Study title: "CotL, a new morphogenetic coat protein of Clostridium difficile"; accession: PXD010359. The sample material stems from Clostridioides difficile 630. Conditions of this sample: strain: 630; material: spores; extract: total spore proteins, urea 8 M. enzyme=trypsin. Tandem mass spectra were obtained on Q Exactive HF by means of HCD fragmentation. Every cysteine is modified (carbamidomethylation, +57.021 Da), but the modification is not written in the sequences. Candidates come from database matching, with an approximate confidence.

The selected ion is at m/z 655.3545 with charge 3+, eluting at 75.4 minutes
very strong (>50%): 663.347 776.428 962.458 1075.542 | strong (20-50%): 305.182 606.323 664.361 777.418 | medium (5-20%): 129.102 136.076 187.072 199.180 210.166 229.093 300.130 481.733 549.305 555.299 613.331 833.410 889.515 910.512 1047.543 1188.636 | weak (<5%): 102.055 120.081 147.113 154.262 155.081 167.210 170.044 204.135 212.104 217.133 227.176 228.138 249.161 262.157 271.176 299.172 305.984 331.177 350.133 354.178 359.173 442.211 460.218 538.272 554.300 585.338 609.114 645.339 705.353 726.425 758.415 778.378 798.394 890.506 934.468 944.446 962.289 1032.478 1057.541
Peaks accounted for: 147.113 y1, 204.135 y2, 305.182 y3, 549.305 y5, 606.323 y6, 663.347 y7, 776.428 y8, 889.515 y9, 299.172 b4, 613.331 b7, 833.410 b9, 962.458 b10, 481.733 b10^2, 1075.542 b11, 538.272 b11^2, 1188.636 b12, 129.102 y1-H2O, 645.339 y7-H2O, 758.415 y8-H2O, 944.446 b10-H2O, 1057.541 b11-H2O, 271.176 a4, 585.338 a7, 934.468 a10, 1047.543 a11, 155.081 int GP, 187.072 int GE, 199.180 int II-CO, 212.104 int GGP, 227.176 int II, 350.133 int GEY, 359.173 int GGPF, 102.055 immonium E, 120.081 immonium F, 136.076 immonium Y
Peptide: AGGIKGEYGEIILGGPFTGK (secure, 99%)
Modifications: none | Elemental formula: C90H142N22O27 | Calculated monoisotopic mass: 1963.0415 Da | Error: +0.1 ppm | Bonds covered: 12 of 19 | Source protein: Electron transfer protein (prdC, Q17ZZ2) | Location: 271-290 | Precursor neutral mass: 1963.042 Da | Stretches of unproven order: A1-I4, K5-E7, Y8-G9, P16-F17